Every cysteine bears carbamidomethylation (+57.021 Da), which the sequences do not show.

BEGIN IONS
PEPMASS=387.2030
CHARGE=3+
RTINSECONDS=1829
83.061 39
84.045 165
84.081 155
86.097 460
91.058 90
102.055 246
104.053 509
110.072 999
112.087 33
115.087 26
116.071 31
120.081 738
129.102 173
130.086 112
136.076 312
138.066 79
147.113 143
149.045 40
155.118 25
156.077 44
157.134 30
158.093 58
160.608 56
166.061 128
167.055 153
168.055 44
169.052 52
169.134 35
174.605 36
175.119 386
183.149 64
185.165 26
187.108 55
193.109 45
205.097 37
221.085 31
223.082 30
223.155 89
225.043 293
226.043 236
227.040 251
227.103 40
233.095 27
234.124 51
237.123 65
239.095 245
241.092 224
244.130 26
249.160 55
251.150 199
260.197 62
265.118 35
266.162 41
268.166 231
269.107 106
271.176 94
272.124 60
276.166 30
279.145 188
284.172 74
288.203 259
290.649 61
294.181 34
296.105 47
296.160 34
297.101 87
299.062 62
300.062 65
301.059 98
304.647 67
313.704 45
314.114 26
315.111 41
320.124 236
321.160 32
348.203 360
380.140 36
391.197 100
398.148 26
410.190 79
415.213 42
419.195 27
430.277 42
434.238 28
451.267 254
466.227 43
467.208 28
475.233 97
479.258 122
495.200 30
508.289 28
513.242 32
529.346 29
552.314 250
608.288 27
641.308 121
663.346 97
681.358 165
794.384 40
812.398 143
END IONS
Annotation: 175.119 (y(1)), 288.203 (y(2)), 451.267 (y(3)), 552.314 (y(4)), 681.358 (y(5)), 812.398 (y(6)), 475.233 (y(7) 2+), 348.203 (b(3)), 174.605 (b(3) 2+), 608.288 (b(5)), 304.647 (b(5) 2+), 158.093 (y(1)-NH3), 271.176 (y(2)-NH3), 434.238 (y(3)-NH3), 663.346 (y(5)-H2O), 794.384 (y(6)-H2O), 466.227 (y(7)-H2O 2+), 183.149 (a(2)), 223.155 (internal-IH-CO), 237.123 (internal-TY-CO), 251.150 (internal-IH), 265.118 (internal-TY), 269.107 (internal-HM), 380.140 (internal-HME-H2O), 398.148 (internal-HME), 84.045 (immonium E-H2O), 86.097 (immonium L/I), 102.055 (immonium E), 104.053 (immonium M), 110.072 (immonium H), 112.087 (immonium R-NH3), 136.076 (immonium Y)
Candidate: PIHMETYIR
Chance of being right: 0.99
Mods: none | Elemental formula: C52H82N14O14S | Precursor mass error: +1.4 ppm | Intensity explained: 49% | Cleavages seen: 7 of 8 | Precursor neutral mass: 1158.587 Da

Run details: The proteins had been digested by trypsin. Fragmentation: HCD.